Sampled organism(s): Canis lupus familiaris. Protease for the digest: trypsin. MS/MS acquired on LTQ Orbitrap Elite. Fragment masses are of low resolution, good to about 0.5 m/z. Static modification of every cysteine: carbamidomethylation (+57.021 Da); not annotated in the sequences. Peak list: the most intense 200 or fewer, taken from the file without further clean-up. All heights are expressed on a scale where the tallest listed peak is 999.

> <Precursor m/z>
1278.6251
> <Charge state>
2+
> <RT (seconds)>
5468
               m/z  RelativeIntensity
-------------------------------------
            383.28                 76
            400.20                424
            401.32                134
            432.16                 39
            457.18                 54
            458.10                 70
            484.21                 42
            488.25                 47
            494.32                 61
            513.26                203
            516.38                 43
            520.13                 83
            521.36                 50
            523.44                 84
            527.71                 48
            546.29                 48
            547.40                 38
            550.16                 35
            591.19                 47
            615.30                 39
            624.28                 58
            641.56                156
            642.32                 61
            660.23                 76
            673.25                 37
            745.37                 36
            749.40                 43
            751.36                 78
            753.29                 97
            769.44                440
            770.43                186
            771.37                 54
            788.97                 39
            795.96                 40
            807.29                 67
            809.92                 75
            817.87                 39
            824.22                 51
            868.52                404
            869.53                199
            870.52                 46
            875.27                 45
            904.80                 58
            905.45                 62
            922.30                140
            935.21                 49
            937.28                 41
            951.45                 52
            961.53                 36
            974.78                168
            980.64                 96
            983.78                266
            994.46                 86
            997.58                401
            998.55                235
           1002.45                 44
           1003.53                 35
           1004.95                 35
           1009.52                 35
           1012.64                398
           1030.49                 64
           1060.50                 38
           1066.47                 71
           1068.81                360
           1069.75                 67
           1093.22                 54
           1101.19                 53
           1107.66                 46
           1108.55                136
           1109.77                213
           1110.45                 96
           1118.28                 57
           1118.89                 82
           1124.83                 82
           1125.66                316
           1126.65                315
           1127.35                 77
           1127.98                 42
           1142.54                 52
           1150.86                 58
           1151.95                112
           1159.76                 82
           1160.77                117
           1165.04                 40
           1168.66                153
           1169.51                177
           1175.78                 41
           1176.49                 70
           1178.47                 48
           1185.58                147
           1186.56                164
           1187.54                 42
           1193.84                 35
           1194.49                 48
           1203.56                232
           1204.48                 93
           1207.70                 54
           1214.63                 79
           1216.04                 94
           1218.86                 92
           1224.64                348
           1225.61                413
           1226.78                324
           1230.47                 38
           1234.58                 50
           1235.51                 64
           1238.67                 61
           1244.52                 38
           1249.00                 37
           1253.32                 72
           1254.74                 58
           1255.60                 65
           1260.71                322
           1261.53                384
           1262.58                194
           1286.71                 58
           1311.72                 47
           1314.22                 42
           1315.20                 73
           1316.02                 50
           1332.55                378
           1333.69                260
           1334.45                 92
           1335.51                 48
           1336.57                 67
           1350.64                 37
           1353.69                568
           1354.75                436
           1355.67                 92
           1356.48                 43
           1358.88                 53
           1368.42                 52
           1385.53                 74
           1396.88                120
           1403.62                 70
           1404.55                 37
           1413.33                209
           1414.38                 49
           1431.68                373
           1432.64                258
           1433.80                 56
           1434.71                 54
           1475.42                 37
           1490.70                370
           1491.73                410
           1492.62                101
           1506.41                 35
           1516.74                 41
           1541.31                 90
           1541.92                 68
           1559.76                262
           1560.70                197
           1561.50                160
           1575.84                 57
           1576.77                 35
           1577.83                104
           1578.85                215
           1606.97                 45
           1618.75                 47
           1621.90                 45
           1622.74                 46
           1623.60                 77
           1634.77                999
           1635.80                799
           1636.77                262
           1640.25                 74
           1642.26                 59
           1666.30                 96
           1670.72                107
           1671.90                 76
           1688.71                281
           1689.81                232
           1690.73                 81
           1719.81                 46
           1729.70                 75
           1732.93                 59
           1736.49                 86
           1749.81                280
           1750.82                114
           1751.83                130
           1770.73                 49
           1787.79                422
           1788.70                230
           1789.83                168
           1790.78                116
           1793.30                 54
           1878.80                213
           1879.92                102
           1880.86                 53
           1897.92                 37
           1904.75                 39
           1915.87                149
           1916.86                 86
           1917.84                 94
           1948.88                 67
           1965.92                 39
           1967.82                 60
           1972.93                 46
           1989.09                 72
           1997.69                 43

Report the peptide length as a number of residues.
24 residues.

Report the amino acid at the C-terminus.
Arginine (R)

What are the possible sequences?
GYTVLGSEDGSHEVQEVQQLPAGR (confidence 99%)

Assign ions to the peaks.
y4 400.20
y4 13C 401.32
y5 513.26
b7-H2O 660.23
y7-H2O 751.36
y7 769.44
y7 13C 770.43
b8 807.29
y8 868.52
y8 13C 869.53
b9 922.30
a10 951.45
y9 997.58
y9 13C 998.55
b11 1066.47
y20++ 1068.81
y10-H2O 1107.66
y10-NH3 1108.55
y10 1125.66
y22++ 1168.66
b12-H2O 1185.58
b12 1203.56
b12 13C 1204.48
y11 1224.64
b13 1332.55
b13 13C 1333.69
y12 1353.69
y12 13C 1354.75
a14 1403.62
b14 1431.68
b14 13C 1432.64
y13 1490.70
y13 13C 1491.73
b15 or y14-H2O 1559.76
y14 1577.83
y15 1634.77
y15 13C 1635.80
b16-H2O 1670.72
b16-H2O 13C 1671.90
b16 1688.71
b16 13C 1689.81
y16 1749.81
y16 13C 1750.82
b17-NH3 1770.73
b17 1787.79
b17 13C 1788.70
y17 1878.80
y17 13C 1879.92
b18-H2O 1897.92
b18 1915.87
b18 13C 1916.86
y18-NH3 1948.88
y18 1965.92

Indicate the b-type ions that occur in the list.
b8, b9, b11, b12, b13, b14, b16, b17 and b18.